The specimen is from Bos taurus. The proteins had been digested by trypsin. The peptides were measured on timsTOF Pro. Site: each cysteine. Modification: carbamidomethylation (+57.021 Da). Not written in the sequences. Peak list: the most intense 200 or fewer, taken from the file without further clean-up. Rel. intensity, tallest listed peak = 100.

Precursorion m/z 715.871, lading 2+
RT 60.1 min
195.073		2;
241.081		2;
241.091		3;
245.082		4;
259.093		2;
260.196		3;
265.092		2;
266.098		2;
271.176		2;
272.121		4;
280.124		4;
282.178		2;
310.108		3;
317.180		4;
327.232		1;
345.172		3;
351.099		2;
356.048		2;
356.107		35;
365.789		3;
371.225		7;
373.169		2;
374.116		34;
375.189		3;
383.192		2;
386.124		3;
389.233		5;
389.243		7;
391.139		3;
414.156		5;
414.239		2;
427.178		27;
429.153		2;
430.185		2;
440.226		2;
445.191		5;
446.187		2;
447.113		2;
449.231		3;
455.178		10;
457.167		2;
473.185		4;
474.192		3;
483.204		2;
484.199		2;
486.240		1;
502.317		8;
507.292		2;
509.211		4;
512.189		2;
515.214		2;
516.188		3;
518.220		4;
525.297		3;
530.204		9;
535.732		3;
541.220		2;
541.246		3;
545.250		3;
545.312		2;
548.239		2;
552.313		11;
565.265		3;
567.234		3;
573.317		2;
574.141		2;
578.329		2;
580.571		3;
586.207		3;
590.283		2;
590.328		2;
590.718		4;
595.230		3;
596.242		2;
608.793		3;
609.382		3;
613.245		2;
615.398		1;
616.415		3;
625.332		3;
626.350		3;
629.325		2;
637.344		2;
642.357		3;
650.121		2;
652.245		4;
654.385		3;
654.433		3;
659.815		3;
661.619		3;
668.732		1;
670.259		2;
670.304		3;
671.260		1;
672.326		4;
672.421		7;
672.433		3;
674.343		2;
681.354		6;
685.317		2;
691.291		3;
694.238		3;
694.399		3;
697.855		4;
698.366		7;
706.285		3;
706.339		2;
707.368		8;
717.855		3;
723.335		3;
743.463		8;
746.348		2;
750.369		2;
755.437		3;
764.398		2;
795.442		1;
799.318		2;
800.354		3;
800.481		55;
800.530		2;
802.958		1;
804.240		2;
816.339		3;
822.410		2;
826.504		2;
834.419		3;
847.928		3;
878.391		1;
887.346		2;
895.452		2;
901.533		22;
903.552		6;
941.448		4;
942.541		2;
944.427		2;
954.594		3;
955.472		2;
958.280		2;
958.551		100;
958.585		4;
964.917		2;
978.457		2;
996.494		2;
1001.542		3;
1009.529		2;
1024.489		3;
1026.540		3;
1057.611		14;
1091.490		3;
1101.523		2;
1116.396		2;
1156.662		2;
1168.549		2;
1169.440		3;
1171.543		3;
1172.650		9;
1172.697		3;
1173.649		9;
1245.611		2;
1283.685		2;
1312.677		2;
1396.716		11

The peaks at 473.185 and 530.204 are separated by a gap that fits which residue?
Gap 57.019: glycine (G), residue mass 57.021.

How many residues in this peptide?
14 residues.

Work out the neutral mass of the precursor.
1429.727 Da, the result of (m/z minus 1.00728) times 2.

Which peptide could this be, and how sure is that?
{"EEDVGTGAGLLEIK": 0.99}

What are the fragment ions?
958.551 y10 | 800.481 y8 | 356.107 b3-H2O | 374.116 b3 | 901.533 y9 | 1057.611 y11 | 455.178 b4-H2O | 1172.650 y12 | 530.204 b5 | 1173.649 y12 iso1 | 502.317 y4 | 743.463 y7 | 707.368 parent-NH3^2 | 371.225 y3-H2O | 389.243 y3 | 445.191 a4 | 473.185 b4 | 272.121 int(DVG) | 672.433 y6 | 642.357 y13-H2O^2 | 260.196 y2 | 816.339 b9 | 1171.543 b12 | 1024.489 b11-H2O | 259.093 b2 | 512.189 b5-H2O | 613.245 b6-H2O | 241.081 b2-H2O | 373.169 int(DVGT) | 670.259 b7-H2O | 1283.685 y13-H2O | 615.398 y5 | 671.260 b7-H2O iso1

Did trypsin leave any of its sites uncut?
Missed sites: 0.